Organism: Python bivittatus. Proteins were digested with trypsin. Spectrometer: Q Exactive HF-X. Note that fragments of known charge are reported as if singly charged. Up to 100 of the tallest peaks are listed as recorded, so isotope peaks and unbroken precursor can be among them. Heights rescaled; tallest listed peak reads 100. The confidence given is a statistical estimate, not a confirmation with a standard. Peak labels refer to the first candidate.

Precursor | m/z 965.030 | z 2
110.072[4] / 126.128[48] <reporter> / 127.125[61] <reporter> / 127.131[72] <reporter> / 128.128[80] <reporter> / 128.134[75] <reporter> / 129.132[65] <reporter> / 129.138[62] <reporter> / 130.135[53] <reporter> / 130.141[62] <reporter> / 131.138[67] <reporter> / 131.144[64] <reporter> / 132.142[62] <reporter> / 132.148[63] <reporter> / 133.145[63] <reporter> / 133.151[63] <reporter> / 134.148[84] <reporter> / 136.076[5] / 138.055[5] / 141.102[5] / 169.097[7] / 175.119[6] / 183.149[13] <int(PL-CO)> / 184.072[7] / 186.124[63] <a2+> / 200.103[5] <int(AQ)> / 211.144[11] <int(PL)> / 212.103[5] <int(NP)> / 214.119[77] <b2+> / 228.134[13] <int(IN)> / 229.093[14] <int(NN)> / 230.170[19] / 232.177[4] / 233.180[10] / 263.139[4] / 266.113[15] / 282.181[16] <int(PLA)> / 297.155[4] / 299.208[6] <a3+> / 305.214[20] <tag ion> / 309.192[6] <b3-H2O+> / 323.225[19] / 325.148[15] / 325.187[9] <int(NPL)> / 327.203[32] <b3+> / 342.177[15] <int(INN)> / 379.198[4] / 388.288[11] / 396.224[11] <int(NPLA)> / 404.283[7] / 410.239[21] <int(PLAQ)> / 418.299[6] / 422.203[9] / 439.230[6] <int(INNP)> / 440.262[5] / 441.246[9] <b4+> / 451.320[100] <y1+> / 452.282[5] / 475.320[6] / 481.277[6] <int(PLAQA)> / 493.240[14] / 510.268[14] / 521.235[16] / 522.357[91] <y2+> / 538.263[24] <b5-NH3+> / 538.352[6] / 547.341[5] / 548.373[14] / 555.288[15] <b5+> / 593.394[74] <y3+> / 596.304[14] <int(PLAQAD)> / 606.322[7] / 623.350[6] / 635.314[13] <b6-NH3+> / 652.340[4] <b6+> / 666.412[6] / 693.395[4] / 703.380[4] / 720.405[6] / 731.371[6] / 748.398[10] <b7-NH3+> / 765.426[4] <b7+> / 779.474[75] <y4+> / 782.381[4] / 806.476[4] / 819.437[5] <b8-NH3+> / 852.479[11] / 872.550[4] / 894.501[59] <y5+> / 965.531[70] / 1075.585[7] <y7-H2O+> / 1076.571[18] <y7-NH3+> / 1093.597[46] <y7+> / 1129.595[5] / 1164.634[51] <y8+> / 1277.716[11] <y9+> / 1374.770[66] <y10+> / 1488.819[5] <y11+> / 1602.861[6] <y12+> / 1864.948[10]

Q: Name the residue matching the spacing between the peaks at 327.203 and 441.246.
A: Between the peaks lies a gap of 114.043, matching asparagine (N), for which the residue mass is 114.043.

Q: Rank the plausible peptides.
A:
  NVINNPLAQADWAAK(tmtpro) | almost certain, 99%

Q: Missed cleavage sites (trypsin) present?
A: No missed cleavages.

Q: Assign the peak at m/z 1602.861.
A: The identity of the m/z 1602.861 peak is y12+: the last 12 residues (NNPLAQADWAAK), charge 1+.

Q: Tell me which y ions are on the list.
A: y1, y2, y3, y4, y5, y7, y8, y9, y10, y11 and y12.

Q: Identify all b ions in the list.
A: b2, b3, b4, b5, b6 and b7.